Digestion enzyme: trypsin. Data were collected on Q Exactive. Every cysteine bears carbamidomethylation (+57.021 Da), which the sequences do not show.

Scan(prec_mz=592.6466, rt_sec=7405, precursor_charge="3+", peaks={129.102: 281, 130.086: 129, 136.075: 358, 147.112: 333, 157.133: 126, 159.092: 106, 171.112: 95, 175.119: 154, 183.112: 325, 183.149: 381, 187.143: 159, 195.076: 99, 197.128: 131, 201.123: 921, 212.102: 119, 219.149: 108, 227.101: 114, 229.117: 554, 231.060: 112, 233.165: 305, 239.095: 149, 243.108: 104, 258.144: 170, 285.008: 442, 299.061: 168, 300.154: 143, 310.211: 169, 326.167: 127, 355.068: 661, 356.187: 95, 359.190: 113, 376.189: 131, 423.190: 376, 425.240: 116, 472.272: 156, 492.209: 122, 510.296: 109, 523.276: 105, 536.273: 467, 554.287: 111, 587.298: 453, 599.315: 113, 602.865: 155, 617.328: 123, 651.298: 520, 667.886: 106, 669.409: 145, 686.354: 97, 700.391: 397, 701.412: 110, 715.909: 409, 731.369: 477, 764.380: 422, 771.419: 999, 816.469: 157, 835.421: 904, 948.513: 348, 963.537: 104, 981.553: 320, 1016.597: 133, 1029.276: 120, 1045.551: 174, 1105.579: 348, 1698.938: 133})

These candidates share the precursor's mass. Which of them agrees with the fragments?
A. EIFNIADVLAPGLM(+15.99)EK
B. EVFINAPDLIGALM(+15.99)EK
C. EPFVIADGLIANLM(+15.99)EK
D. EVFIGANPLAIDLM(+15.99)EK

D fits best. The number of matched b and y ions is 5 for A, 6 for B, 5 for C and 14 for D.

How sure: confident, 99%
Fragment matches: 129.102 (y1-H2O), 130.086 (y1-NH3), 147.112 (y1), 201.123 (a2), 212.102 (y3(2+)), 229.117 (b2), 243.108 (int. GAN), 258.144 (y2-H2O), 300.154 (int. AID), 359.190 (y3-CH4SO), 376.189 (b3), 423.190 (y3), 472.272 (y4-CH4SO), 523.276 (y9(2+)), 536.273 (y4), 587.298 (y5-CH4SO), 599.315 (b6-H2O), 617.328 (b6), 651.298 (y5), 731.369 (b7), 764.380 (y6), 771.419 (y7-CH4SO), 835.421 (y7), 948.513 (y8), 981.553 (y9-CH4SO), 1045.551 (y9)